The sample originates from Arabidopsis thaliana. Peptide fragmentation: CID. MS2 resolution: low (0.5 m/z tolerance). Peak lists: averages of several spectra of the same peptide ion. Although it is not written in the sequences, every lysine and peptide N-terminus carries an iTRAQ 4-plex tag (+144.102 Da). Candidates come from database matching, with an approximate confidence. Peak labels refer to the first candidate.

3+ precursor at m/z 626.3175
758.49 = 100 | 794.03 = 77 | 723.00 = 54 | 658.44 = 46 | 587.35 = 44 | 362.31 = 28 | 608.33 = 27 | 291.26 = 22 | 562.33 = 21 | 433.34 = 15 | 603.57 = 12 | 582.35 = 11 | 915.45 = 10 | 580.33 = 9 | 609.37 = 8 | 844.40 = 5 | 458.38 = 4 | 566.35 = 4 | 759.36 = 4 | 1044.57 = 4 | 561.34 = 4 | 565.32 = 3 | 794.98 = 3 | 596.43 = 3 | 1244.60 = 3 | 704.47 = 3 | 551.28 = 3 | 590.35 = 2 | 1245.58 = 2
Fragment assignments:
mz,ion
291.26,y1
362.31,y2
433.34,y3
562.33,y4
704.47,y6
844.40,b6
915.45,b7
458.38,b7++
1044.57,b8
587.35,b9++
1244.60,b10
658.44,b11++
723.00,b12++
758.49,b13++
794.03,b14++
608.33,y11-H2O++
1245.58,b10 isotope
Assignment: LQEEEAAEEAAEAAK
Conf.: firm, 99%
Other contenders: none
Mods: only the fixed ones; Share of listed intensity explained: 87%; Bond coverage: 9 of 14; Protein's organism: Arabidopsis thaliana